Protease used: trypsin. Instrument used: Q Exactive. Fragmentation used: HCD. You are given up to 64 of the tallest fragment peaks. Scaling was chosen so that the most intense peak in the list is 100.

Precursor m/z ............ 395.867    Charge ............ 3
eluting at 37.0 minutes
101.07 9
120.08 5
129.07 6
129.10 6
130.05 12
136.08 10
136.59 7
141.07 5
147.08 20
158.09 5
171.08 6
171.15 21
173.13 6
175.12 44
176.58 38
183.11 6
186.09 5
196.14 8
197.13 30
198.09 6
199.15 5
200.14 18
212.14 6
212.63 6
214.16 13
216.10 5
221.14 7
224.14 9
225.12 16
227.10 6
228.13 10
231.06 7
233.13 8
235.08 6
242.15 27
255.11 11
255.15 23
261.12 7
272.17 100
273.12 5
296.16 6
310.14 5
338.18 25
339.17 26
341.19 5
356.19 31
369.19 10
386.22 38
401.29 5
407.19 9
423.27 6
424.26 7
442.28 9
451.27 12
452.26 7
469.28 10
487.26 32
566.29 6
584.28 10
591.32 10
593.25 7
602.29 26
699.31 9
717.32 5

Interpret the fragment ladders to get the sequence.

Neutral mass 1184.579 Da (precursor m/z 395.867, 3+).

From the C-terminus, the y series, with water plus one proton (19.018) as its origin:
y1 175.12: +156.10 = R
y2 272.17: +97.05 = P
y3 386.22: +114.05 = N
y4 487.26: +101.04 = T
y5 602.29: +115.03 = D
y6 717.32: +115.03 = D
From the end of the y ladder to the whole peptide (MH+): 468.27 = a gap that this step does not resolve

Reading the b ions from the N-terminus, with a proton (1.007) as the start:
b2 242.15: +241.14 = a gap that fits L/I + Q (order open)
b3 356.19: +114.04 = N
b4 469.28: +113.09 = L/I

Combined: [241.14]NLDDTNPR. These steps give only the mass of each gap. Any L could be I.

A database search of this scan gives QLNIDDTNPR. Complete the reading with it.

241.14 Da is QL, whose residues add up to 241.143.
Whole peptide: calculated 1184.579 Da, measured 1184.579.

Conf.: 0.99
Assigned peaks:
  101.07 a1
  136.59 y2^2
  158.09 y1-NH3
  175.12 y1
  198.09 int(TN-H2O)
  200.14 int(LN-CO)
  214.16 a2
  216.10 int(TN)
  224.14 b2-H2O
  225.12 b2-NH3
  228.13 int(LN)
  231.06 int(DD)
  242.15 b2
  255.15 y2-NH3
  272.17 y2
  338.18 b3-H2O
  339.17 b3-NH3
  356.19 b3
  369.19 y3-NH3
  386.22 y3
  407.19 y7-NH3^2
  451.27 b4-H2O
  469.28 b4
  487.26 y4
  566.29 b5-H2O
  584.28 y5-H2O
  602.29 y5
  699.31 y6-H2O
  717.32 y6